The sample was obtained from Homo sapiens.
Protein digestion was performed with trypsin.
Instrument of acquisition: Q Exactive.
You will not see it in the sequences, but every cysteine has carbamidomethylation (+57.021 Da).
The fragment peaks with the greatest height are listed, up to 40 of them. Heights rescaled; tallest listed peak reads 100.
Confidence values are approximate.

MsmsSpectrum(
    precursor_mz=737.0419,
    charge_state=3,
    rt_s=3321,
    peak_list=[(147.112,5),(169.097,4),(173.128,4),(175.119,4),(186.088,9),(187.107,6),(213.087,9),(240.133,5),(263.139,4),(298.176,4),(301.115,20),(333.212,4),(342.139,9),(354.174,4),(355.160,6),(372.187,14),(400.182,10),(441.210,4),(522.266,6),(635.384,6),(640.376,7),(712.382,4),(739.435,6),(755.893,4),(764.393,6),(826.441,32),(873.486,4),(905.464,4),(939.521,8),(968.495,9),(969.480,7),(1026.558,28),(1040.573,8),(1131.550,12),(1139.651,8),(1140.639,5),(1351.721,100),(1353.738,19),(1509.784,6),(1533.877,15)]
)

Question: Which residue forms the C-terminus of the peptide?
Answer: The residue is lysine (K).

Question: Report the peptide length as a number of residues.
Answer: It has 24 residues.

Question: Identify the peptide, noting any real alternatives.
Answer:
1. GGADVSGGVSAPDISLGEGHLSVK, probability 0.99

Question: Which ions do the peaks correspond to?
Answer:
147.112	y1
169.097	internal AP
186.088	b3
187.107	internal VS
213.087	internal PD
301.115	b4
333.212	y3
372.187	a5
400.182	b5
640.376	y6
826.441	y8
905.464	y19++
939.521	y9
1026.558	y10
1139.651	y11
1351.721	y13
1509.784	y15

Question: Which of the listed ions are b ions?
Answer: b3, b4 and b5.

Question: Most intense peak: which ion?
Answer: The ion y13 accounts for m/z 1351.721: the last 13 residues (PDISLGEGHLSVK), charge 1+.

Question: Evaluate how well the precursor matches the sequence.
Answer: The expected m/z is 737.0414, making the error +0.7 ppm.

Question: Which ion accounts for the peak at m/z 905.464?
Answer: The ion y19++ gives the peak at m/z 905.464; it corresponds to the last 19 residues (SGGVSAPDISLGEGHLSVK), charge 2+.